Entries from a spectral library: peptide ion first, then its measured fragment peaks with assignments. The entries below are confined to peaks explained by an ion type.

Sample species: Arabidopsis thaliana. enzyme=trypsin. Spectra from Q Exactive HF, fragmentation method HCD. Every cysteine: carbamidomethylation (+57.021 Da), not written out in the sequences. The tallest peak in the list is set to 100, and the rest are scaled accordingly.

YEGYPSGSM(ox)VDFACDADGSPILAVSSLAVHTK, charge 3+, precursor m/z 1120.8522
136.08 (40) = Y immonium
147.11 (11) = y1
183.15 (33) = internal PI-28
211.14 (29) = internal PI
248.16 (14) = y2
258.15 (4) = internal AVS
265.12 (34) = a2
276.06 (5) = internal CD
293.11 (59) = b2
324.23 (25) = internal PIL
347.10 (11) = internal ACD
350.13 (88) = b3
367.21 (5) = y3-18
385.22 (38) = y3
395.27 (14) = internal PILA
462.13 (5) = internal CDAD
484.29 (15) = y4
485.20 (100) = a4
494.34 (4) = internal PILAV
513.20 (37) = b4
555.32 (27) = y5
575.25 (11) = internal PSGSM(ox)V
668.41 (44) = y6
697.28 (4) = b6
755.44 (25) = y7
842.48 (59) = y8
941.54 (48) = y9
1012.59 (54) = y10
1069.43 (4) = b10-18
1087.45 (11) = b10
1125.67 (38) = y11
1202.48 (9) = b11
1335.81 (59) = y13
1349.54 (9) = b12
1416.17 (8) = y28-17(2+)
1420.59 (9) = b13
1479.86 (12) = y15
P(correct): 0.99

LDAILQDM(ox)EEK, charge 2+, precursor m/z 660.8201
102.06 (9) = E immonium
129.10 (44) = y1-18
130.09 (25) = y1-17
147.11 (41) = y1
201.12 (14) = a2
229.12 (64) = b2
300.16 (100) = b3
385.25 (9) = a4
413.24 (22) = b4
552.23 (10) = y4
667.26 (24) = y5
795.32 (28) = y6
844.40 (32) = y7-64
908.41 (83) = y7
1021.49 (12) = y8
P(correct): 0.99

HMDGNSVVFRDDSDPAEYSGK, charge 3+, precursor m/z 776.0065
110.07 (100) = H immonium
129.10 (17) = y1-18
130.09 (5) = y1-17
136.08 (22) = Y immonium
147.11 (11) = y1
204.13 (25) = y2
241.11 (16) = a2
269.11 (92) = b2
291.17 (39) = y3
298.14 (6) = internal PAE
366.12 (5) = b3-18
384.13 (11) = b3
454.23 (30) = y4
583.28 (7) = y5
629.79 (3) = b11(2+)
687.30 (18) = b12(2+)
751.36 (78) = y7
770.00 (5) = p-18(3+)
770.33 (13) = p-17(3+)
779.33 (4) = b14-18(2+)
788.33 (62) = b14(2+)
872.38 (12) = b16(2+)
936.90 (29) = b17(2+)
953.42 (16) = y9
971.94 (21) = y18(2+)
1018.42 (13) = b18(2+)
1020.94 (11) = y19-17(2+)
1029.46 (68) = y19(2+)
1094.98 (46) = y20(2+)
P(correct): 0.99